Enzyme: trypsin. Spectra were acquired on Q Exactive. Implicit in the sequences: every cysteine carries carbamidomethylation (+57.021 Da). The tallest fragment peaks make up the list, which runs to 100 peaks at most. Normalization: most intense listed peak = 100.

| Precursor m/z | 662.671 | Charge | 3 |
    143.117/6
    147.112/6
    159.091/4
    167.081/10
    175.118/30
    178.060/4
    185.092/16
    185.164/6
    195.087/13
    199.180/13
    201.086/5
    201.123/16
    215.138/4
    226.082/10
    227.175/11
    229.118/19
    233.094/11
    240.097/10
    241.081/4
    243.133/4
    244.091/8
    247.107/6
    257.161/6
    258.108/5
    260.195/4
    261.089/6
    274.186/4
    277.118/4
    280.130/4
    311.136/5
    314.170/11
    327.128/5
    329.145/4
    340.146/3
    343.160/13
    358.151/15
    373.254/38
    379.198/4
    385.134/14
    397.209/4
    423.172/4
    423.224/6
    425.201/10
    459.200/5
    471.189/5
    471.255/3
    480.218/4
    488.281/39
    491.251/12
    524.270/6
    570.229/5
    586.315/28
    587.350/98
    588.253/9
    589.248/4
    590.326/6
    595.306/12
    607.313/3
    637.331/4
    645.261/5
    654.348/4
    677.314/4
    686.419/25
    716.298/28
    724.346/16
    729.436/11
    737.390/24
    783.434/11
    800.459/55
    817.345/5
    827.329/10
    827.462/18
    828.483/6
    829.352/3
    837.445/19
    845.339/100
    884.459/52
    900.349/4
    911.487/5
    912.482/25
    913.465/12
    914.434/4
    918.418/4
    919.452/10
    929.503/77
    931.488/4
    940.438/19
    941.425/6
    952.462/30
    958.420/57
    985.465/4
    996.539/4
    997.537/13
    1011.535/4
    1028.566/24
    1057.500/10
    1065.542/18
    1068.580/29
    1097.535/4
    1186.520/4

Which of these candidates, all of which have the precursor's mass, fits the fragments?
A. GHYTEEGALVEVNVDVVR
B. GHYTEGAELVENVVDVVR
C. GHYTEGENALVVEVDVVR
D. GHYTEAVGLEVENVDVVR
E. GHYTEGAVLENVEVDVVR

Option B, GHYTEGAELVENVVDVVR.

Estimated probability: 99%
Peak annotations: 175.118 [y(1)], 195.087 [b(2)], 201.086 [internal AE], 201.123 [internal VE-CO], 215.138 [internal EL-CO], 226.082 [internal EN-H2O], 229.118 [internal VE], 240.097 [internal EGA-H2O], 243.133 [internal EL], 244.091 [internal EN], 257.161 [y(2)-NH3], 258.108 [internal EGA], 274.186 [y(2)], 314.170 [internal AEL], 343.160 [internal VEN], 358.151 [b(3)], 373.254 [y(3)], 423.172 [b(8)^2+], 459.200 [b(4)], 471.255 [y(4)-NH3], 488.281 [y(4)], 570.229 [b(5)-H2O], 587.350 [y(5)], 645.261 [b(6)], 686.419 [y(6)], 716.298 [b(7)], 783.434 [y(7)-NH3], 800.459 [y(7)], 817.345 [a(8)], 827.329 [b(8)-H2O], 845.339 [b(8)], 911.487 [y(8)-H2O], 912.482 [y(8)-NH3], 929.503 [y(8)], 958.420 [b(9)], 1011.535 [y(9)-NH3], 1028.566 [y(9)], 1057.500 [b(10)]